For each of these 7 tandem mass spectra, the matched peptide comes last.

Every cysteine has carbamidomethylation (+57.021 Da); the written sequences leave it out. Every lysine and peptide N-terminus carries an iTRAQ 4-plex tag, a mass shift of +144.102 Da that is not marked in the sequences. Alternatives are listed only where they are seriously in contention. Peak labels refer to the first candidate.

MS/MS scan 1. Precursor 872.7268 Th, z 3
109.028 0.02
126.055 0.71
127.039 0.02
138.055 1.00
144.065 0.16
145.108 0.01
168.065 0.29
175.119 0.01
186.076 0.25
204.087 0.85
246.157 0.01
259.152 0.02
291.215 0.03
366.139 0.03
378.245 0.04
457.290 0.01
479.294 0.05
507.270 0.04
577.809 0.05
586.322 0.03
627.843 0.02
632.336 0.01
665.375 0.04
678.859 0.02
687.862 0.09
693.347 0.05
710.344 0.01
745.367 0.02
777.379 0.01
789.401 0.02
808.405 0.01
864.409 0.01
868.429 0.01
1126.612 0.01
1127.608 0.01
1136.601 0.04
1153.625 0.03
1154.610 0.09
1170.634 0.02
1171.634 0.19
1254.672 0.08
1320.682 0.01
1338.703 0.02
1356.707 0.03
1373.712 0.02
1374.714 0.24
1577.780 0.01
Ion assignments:
291.215  y1
378.245  y2
479.294  y3
665.375  y4
246.157  b1
507.270  b3
693.347  b4
864.409  b6-NH3
138.055  HexNAc fragment
144.065  HexNAc fragment
168.065  HexNAc-2H2O
186.076  HexNAc-H2O
204.087  HexNAc
366.139  HexHexNAc
586.322  Y0^2+
687.862  Y1^2+
789.401  Y2^2+
1171.634  Y0
1374.714  Y1
1577.780  Y2
145.108  tag ion
Top hit: TFNWTSK plus an N-glycan near 1445 Da; its composition is open - 90%

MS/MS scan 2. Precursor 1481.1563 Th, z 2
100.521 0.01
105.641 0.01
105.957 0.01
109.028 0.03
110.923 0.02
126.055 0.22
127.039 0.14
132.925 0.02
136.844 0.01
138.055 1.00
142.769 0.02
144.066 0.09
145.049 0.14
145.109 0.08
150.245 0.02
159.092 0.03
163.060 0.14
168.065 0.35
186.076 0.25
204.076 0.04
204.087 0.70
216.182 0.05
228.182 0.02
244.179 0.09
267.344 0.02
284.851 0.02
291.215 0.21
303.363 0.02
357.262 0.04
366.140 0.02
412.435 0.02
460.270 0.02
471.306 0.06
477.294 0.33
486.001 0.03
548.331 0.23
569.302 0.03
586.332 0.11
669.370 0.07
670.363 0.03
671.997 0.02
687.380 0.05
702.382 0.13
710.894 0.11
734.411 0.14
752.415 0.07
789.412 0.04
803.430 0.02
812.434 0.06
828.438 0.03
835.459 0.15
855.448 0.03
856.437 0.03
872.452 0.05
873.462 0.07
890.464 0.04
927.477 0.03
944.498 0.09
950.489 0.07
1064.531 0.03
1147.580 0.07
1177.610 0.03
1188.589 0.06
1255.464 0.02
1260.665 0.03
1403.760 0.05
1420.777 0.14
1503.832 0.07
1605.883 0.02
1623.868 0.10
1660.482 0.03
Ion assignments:
291.215  y1
477.294  y2
548.331  y3
734.411  y4
835.459  y5
950.489  y6
1064.531  y7
1177.610  y8
244.179  b1
357.262  b2
471.306  b3
586.332  b4
687.380  b5
873.462  b6
944.498  b7
460.270  y2-NH3
569.302  b4-NH3
669.370  b5-H2O
855.448  b6-H2O
856.437  b6-NH3
927.477  b7-NH3
216.182  a1
138.055  HexNAc fragment
144.066  HexNAc fragment
168.065  HexNAc-2H2O
186.076  HexNAc-H2O
204.087  HexNAc
366.140  HexHexNAc
710.894  Y0^2+
812.434  Y1^2+
1420.777  Y0
1623.868  Y1
159.092  W immonium
145.109  tag ion
Top hit: VIN(HexNAc2Hex7)DTWAWK - 90%

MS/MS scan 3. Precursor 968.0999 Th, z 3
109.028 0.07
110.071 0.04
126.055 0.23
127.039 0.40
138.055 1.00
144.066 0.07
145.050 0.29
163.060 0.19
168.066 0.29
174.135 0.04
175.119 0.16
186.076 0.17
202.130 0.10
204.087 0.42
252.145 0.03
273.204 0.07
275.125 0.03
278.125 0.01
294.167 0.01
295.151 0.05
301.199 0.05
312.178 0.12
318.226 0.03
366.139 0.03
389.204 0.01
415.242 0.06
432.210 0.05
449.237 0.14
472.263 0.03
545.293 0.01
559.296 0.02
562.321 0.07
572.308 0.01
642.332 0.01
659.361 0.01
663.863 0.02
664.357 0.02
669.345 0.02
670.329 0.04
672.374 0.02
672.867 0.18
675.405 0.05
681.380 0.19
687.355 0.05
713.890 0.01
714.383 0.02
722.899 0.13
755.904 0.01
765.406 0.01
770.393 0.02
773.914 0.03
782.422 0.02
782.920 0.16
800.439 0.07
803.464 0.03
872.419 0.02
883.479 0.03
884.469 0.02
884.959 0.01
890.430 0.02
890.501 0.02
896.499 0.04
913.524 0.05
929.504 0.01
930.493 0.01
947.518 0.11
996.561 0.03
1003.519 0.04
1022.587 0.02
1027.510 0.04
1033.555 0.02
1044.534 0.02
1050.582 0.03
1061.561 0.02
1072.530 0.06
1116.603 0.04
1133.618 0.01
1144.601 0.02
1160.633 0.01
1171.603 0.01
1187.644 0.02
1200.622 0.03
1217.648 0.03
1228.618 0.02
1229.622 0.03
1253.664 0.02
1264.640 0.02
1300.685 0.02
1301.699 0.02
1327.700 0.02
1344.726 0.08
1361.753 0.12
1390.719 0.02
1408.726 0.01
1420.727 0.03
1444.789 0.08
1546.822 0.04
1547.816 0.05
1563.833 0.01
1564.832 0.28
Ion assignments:
175.119  y1
312.178  y2
449.237  y3
562.321  y4
675.405  y5
803.464  y6
890.501  y7
947.518  y8
1061.561  y9
1160.633  y10
202.130  b1
301.199  b2
415.242  b3
472.263  b4
559.296  b5
687.355  b6
800.439  b7
913.524  b8
1050.582  b9
1187.644  b10
294.167  y2-H2O
295.151  y2-NH3
432.210  y3-NH3
545.293  y4-NH3
929.504  y8-H2O
930.493  y8-NH3
1044.534  y9-NH3
572.308  y10-NH3^2+
669.345  b6-H2O
670.329  b6-NH3
782.422  b7-H2O
896.499  b8-NH3
1033.555  b9-NH3
174.135  a1
273.204  a2
659.361  a6
1022.587  a9
138.055  HexNAc fragment
144.066  HexNAc fragment
168.066  HexNAc-2H2O
186.076  HexNAc-H2O
204.087  HexNAc
366.139  HexHexNAc
681.380  Y0^2+
782.920  Y1^2+
1361.753  Y0
1564.832  Y1
275.125  int(HH)
110.071  H immonium
Top hit: GVN(HexNAc2Hex7)GSQLLHHR - 90%

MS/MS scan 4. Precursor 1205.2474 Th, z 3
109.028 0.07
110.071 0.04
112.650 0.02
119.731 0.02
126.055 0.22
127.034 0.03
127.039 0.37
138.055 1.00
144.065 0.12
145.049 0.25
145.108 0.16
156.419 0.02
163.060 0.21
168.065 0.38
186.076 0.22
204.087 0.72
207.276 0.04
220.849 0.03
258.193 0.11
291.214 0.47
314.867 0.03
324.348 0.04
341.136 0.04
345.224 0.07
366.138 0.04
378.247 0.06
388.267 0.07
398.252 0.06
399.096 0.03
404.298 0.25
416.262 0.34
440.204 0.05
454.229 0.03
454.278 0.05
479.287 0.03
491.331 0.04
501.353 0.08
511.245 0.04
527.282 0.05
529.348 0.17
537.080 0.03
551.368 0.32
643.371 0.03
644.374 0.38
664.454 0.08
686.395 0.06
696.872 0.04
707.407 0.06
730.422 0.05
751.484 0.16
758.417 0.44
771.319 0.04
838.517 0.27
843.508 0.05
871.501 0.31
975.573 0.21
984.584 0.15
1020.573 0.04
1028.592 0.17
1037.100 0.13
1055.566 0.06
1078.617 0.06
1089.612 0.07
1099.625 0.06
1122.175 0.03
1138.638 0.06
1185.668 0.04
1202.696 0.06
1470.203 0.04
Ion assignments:
291.214  y1
404.298  y2
551.368  y3
664.454  y4
751.484  y5
838.517  y6
975.573  y7
1089.612  y8
1202.696  y9
258.193  b1
345.224  b2
416.262  b3
529.348  b4
644.374  b5
758.417  b6
871.501  b7
984.584  b8
479.287  y7-H2O^2+
1185.668  y9-NH3
398.252  b3-H2O
696.872  b12-NH3^2+
388.267  a3
501.353  a4
730.422  a6
843.508  a7
138.055  HexNAc fragment
144.065  HexNAc fragment
168.065  HexNAc-2H2O
186.076  HexNAc-H2O
204.087  HexNAc
366.138  HexHexNAc
1037.100  Y0^2+
1138.638  Y1^2+
110.071  H immonium
145.108  tag ion
Top hit: LSALDNLLN(HexNAc2Hex7)HSSIFLK - 90%

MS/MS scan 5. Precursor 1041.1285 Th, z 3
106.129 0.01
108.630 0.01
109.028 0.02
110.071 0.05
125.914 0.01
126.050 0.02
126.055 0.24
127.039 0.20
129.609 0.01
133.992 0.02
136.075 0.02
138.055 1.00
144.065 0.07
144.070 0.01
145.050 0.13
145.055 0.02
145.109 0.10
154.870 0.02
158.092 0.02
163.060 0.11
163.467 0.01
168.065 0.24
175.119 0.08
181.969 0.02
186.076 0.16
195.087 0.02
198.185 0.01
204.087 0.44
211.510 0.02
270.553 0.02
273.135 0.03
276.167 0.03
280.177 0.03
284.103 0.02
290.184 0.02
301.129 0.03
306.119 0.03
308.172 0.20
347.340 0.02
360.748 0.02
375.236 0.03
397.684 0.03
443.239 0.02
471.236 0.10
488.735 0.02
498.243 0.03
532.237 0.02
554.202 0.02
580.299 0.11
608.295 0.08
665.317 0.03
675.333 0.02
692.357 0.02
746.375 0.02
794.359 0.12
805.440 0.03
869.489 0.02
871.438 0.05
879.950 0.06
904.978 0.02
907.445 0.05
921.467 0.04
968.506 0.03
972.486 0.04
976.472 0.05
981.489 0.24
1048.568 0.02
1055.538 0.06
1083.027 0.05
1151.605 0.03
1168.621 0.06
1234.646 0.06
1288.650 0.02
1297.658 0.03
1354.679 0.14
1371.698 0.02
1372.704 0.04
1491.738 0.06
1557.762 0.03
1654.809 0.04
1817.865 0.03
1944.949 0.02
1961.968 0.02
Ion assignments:
175.119  y1
276.167  y2
375.236  y3
1151.605  y10
308.172  b1
471.236  b2
608.295  b3
665.317  b4
794.359  b5
397.684  b5^2+
907.445  b6
158.092  y1-NH3
976.472  b7-H2O
488.735  b7-H2O^2+
280.177  a1
443.239  a2
580.299  a3
138.055  HexNAc fragment
144.065  HexNAc fragment
168.065  HexNAc-2H2O
186.076  HexNAc-H2O
204.087  HexNAc
879.950  Y0^2+
981.489  Y1^2+
1083.027  Y2^2+
1961.968  Y1
195.087  int(HG)
273.135  int(YH-CO)
301.129  int(YH)
110.071  H immonium
136.075  Y immonium
145.109  tag ion
Top hit: YYHGELSYLNVTR, glycosylated (about 1362 Da of glycan, composition uncertain) - 90%

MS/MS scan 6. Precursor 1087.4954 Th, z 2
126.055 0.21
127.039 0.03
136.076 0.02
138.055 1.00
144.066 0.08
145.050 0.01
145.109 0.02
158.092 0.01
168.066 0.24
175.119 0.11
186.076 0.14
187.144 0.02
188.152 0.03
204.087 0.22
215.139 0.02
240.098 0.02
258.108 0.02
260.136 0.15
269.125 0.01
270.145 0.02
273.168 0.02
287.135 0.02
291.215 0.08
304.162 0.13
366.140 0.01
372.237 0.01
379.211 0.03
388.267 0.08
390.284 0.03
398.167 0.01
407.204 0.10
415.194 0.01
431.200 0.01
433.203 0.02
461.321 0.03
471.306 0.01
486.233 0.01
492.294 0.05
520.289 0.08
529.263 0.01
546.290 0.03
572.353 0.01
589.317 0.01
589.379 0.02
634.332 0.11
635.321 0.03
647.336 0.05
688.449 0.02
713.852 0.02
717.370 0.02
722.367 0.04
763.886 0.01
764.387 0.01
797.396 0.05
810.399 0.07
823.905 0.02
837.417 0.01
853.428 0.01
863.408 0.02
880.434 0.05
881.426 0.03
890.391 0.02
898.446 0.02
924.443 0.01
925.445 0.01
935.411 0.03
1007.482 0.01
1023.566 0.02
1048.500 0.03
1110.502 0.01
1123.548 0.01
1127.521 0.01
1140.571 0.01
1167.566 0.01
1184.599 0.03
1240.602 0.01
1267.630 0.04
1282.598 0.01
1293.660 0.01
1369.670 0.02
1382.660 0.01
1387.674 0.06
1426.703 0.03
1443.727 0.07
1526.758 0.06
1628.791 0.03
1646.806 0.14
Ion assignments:
175.119  y1
304.162  y2
433.203  y3
546.290  y4
647.336  y5
810.399  y6
924.443  y7
1184.599  y9
260.136  b1
407.204  b2
520.289  b3
634.332  b4
797.396  b5
898.446  b6
1140.571  b8
158.092  y1-NH3
287.135  y2-NH3
415.194  y3-H2O
529.263  y4-NH3
1167.566  y9-NH3
880.434  b6-H2O
1123.548  b8-NH3
379.211  a2
492.294  a3
138.055  HexNAc fragment
144.066  HexNAc fragment
168.066  HexNAc-2H2O
186.076  HexNAc-H2O
204.087  HexNAc
366.140  HexHexNAc
722.367  Y0^2+
823.905  Y1^2+
925.445  Y2^2+
1443.727  Y0
1646.806  Y1
187.144  int(TL-CO)
215.139  int(TL)
136.076  Y immonium
145.109  tag ion
Top hit: DFLN(HexNAc2Hex2)YTLEER - 90%

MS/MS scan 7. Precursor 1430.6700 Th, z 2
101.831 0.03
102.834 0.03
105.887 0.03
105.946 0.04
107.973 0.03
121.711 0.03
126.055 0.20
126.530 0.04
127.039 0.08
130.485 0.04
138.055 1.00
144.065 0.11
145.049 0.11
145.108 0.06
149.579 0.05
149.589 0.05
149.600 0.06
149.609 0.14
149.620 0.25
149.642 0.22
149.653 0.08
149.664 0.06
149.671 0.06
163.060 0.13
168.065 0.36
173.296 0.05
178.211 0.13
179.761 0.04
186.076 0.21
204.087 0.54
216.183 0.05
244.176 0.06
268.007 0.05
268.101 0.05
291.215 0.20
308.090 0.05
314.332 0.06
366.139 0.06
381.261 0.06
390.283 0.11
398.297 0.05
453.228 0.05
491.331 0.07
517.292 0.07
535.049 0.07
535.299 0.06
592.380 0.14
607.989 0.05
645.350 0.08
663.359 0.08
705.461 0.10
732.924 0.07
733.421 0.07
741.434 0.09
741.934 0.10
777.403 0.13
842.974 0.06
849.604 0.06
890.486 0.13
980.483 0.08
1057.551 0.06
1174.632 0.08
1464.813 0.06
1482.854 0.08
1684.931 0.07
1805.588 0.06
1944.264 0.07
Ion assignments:
291.215  y1
390.283  y2
491.331  y3
592.380  y4
705.461  y5
244.176  b1
535.299  b4
663.359  b5
777.403  b6
890.486  b7
517.292  b4-H2O
645.350  b5-H2O
1174.632  b10-NH3
216.183  a1
138.055  HexNAc fragment
144.065  HexNAc fragment
168.065  HexNAc-2H2O
186.076  HexNAc-H2O
204.087  HexNAc
366.139  HexHexNAc
741.434  Y0^2+
842.974  Y1^2+
1684.931  Y1
145.108  tag ion
741.934  Y0^2+ isotope
Top hit: VFGSQN(HexNAc2Hex6)LTTVK - 90%

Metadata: organism=Mus musculus. Sample conditions: material: sperm; itraq mix: Cmtm4 knockout and wild type. The digesting enzyme was trypsin. The mass spectrometer used for acquisition was Q Exactive.